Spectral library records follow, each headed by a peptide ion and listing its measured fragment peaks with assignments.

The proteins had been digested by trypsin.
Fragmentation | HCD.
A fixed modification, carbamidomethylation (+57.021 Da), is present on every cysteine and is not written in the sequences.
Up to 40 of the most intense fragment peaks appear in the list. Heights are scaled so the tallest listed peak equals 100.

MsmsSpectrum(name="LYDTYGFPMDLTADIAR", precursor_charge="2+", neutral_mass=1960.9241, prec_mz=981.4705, mz_array=np.array([1102.554, 1306.643, 1249.622, 759.435, 1469.706, 178.320, 249.159, 359.240, 392.181, 362.134, 277.154, 1685.778, 380.145, 874.461, 493.229, 1571.755, 646.351, 1570.753, 1005.503, 475.218, 322.140, 175.119, 217.081, 437.167, 545.304, 551.781, 842.371, 679.308, 178.314, 584.235, 237.123, 441.213, 860.382, 697.319, 279.097, 474.267, 628.297, 265.118, 368.160, 1085.536]), intensity_array=np.array([100, 42, 13, 13, 12, 9, 8, 7, 6, 6, 6, 5, 5, 5, 5, 4, 4, 4, 4, 3, 3, 3, 3, 3, 3, 3, 3, 2, 2, 2, 2, 2, 2, 2, 2, 2, 2, 2, 2, 2]), ann=["y10+", "y12+", "y11+", "y7+", "y13+", "", "a2+", "y3+", "b3+", "internal YDT-H2O", "b2+", "y15+", "internal YDT", "y8+", "b4+", "y14+ isotope", "y6+", "y14+", "y9+", "b4-H2O+", "internal TYG", "y1+", "internal DT", "internal DTYG", "y5+", "y10++", "b7-H2O+", "", "", "", "internal TY-CO", "", "b7+", "", "internal YD", "y4+", "", "internal TY", "internal YGF", "y10-NH3+"])
Probability: 0.99

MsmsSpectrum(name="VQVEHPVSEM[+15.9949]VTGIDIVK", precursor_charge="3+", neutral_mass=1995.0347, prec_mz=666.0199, mz_array=np.array([745.445, 228.134, 644.397, 885.460, 844.513, 366.177, 884.957, 1403.741, 211.108, 1005.498, 548.825, 200.139, 925.407, 1152.533, 1339.743, 593.304, 940.479, 246.181, 884.431, 852.961, 474.292, 789.425, 576.771, 1207.621, 702.375, 387.187, 770.905, 991.548, 359.265, 876.457, 503.253, 987.487, 178.315, 760.360, 949.491, 267.109, 201.123, 1143.623, 178.322, 359.028]), intensity_array=np.array([100, 71, 59, 43, 41, 39, 35, 35, 29, 29, 27, 27, 27, 24, 22, 21, 21, 19, 18, 17, 16, 16, 16, 15, 15, 14, 13, 11, 11, 11, 10, 10, 10, 10, 9, 9, 9, 9, 9, 8]), ann=["y7+", "b2+", "y6+", "y16++ isotope", "y8+", "internal VEH", "y16++", "y13+", "b2-NH3+", "b9+", "", "a2+", "", "b10+", "y13-CH4SO+", "b5+", "y17-NH3++", "y2+", "", "y16-CH4SO++", "y4+", "b7+", "b10++", "y11+", "y13++", "internal TGID", "y14++", "y9+", "y3+", "b8+", "b9++", "b9-H2O+", "", "", "", "internal EH", "internal VT", "y11-CH4SO+", "", ""])
Probability: 0.99